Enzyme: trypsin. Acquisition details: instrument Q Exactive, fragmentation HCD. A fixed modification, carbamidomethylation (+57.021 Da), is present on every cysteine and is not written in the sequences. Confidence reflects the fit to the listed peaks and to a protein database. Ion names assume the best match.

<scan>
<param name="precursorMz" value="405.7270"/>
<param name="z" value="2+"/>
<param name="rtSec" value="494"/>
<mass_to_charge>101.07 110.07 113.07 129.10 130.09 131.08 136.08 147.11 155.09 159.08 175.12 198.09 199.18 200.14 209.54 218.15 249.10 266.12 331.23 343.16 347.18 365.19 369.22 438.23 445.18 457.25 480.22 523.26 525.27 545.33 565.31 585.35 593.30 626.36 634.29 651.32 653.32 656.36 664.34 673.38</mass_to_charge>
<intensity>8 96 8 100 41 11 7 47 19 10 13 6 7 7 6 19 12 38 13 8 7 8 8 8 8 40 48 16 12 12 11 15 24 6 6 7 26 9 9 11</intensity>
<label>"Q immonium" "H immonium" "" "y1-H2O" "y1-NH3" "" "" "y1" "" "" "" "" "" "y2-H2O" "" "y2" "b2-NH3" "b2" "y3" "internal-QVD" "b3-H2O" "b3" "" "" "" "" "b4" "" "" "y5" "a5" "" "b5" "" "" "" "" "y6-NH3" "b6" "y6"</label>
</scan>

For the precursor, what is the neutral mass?
Subtract 1.00728 from the m/z and multiply the result by 2: 809.439 Da.

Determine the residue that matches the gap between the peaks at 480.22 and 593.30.
A gap of 113.08 fits leucine or isoleucine (L/I), residue mass 113.08.

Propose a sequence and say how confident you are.
HQVDLAK - 99%

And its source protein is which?
Dystonin (DST, Q03001), residues 5116 to 5122.

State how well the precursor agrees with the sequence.
Using the theoretical m/z of 405.7271, one obtains an error of -0.1 ppm.